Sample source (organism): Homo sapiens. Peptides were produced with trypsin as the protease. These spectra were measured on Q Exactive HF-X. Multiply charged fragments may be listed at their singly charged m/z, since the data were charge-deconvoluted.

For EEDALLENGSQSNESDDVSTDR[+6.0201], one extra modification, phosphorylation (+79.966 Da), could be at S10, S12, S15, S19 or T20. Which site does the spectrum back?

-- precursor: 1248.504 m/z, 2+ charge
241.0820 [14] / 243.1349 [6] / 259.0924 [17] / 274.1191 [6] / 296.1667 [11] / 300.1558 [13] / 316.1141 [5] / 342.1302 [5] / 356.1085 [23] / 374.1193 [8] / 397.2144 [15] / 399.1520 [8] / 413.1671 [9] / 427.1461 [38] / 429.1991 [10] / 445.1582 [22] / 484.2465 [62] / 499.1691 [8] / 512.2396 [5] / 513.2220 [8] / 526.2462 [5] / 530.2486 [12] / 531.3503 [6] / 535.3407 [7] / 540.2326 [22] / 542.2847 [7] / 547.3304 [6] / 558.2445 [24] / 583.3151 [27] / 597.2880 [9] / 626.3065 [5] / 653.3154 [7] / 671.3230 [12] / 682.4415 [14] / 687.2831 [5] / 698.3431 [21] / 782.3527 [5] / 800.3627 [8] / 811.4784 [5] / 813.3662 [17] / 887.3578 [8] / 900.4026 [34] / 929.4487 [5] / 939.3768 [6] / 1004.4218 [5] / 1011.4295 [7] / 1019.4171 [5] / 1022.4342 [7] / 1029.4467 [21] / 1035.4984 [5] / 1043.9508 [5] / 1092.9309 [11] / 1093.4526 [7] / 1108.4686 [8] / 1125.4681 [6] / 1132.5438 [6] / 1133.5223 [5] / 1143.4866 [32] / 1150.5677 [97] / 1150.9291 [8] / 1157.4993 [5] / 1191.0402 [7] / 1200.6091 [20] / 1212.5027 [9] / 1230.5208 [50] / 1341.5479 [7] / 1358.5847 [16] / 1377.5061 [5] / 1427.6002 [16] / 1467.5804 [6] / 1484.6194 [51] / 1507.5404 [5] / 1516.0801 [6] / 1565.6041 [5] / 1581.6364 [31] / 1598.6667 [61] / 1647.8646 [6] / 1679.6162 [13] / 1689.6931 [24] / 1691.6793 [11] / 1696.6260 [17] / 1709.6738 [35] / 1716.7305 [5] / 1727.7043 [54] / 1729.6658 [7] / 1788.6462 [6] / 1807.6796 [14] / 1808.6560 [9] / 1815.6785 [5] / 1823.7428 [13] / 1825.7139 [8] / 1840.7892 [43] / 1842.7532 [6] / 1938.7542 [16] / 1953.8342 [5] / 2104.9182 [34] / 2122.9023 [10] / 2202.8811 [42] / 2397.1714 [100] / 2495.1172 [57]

EEDALLENGS[+79.9663]QSNESDDVSTDR[+6.0201], modified at S10. With the modification on S10 there is a fit to y(11) at 1230.5208 and y(12) at 1358.5847; with it on S12 there is not. Supporting ion data: y(8) at 900.4026, y(10) at 1143.4866 and y(11) at 1230.5208. Fit: S10, not S15. Localization to S10 is in line with y(4) at 484.2465, y(8) at 900.4026 and y(11) at 1230.5208; localization to S19 is not.

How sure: near certain
Peak annotations:
241.0820: b(2)-H2O
243.1349: int(LE)
259.0924: b(2)
296.1667: y(2)
300.1558: int(DAL)
316.1141: int(EDA)
356.1085: b(3)-H2O
374.1193: b(3)
397.2144: y(3)
427.1461: b(4)-H2O
429.1991: int(EDAL)
445.1582: b(4)
484.2465: y(4)
530.2486: a(5)
540.2326: b(5)-H2O
558.2445: b(5)
583.3151: y(5)
653.3154: b(6)-H2O
671.3230: b(6)
698.3431: y(6)
782.3527: b(7)-H2O
800.3627: b(7)
813.3662: y(7)
900.4026: y(8)
1011.4295: y(9)-H2O
1029.4467: y(9)
1125.4681: y(10)-H2O
1143.4866: y(10)
1212.5027: y(11)-H2O
1230.5208: y(11)
1341.5479: y(12)-NH3
1358.5847: y(12)
1427.6002: y(13)-H3PO4
1467.5804: b(13)
1484.6194: y(14)-H3PO4
1598.6667: y(15)-H3PO4
1679.6162: y(15)-NH3
1696.6260: y(15)
1727.7043: y(16)-H3PO4
1807.6796: y(16)-H2O
1808.6560: y(16)-NH3
1840.7892: y(17)-H3PO4
1938.7542: y(17)
2122.9023: y(19)